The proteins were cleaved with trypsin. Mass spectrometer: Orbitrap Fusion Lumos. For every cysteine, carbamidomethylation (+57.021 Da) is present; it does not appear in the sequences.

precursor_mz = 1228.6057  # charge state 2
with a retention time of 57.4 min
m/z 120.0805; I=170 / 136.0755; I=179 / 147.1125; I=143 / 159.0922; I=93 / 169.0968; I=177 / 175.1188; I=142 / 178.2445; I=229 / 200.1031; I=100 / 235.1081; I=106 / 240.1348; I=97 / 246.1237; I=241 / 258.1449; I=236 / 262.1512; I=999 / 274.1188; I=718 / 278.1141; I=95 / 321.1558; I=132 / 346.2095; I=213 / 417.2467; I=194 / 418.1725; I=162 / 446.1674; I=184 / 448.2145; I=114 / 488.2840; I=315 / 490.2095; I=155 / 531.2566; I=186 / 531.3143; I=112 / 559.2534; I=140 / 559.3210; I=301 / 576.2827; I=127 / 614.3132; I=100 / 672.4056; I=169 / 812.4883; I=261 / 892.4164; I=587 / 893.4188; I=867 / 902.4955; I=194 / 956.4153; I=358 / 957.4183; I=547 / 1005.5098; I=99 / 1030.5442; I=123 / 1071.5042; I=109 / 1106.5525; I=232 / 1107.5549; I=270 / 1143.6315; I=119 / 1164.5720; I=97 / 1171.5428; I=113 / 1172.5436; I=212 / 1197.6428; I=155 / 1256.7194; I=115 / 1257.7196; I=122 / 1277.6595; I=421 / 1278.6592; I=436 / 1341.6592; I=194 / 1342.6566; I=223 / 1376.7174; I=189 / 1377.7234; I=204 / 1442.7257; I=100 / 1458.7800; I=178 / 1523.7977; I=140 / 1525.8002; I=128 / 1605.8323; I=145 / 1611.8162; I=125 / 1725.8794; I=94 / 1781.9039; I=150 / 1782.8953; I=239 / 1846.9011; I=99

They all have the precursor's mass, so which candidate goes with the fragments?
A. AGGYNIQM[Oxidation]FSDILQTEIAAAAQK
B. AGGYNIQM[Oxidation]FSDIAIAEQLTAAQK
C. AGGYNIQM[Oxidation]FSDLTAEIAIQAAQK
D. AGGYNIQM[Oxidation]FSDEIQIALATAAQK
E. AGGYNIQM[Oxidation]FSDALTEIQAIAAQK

The peptide is AGGYNIQM[Oxidation]FSDILQTEIAAAAQK (A). The matched b and y ions number 14 for A, 9 for B, 9 for C, 8 for D and 8 for E.

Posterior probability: 0.99
Fragment assignments: 488.2840 y5 | 559.3210 y6 | 258.1449 y2-NH3 | 346.2095 y3 | 417.2467 y4 | 902.4955 y9 | 446.1674 b5-NH3 | 136.0755 imm. Y | 1458.7800 y14 | 120.0805 imm. F | 672.4056 y7 | 1605.8323 y15 | 147.1125 y1 | 559.2534 b6-NH3 | 576.2827 b6 | 1030.5442 y10 | 1257.7196 y12 isotope | 1143.6315 y11 | 1256.7194 y12 | 1164.5720 y21++ | 278.1141 internal-GGY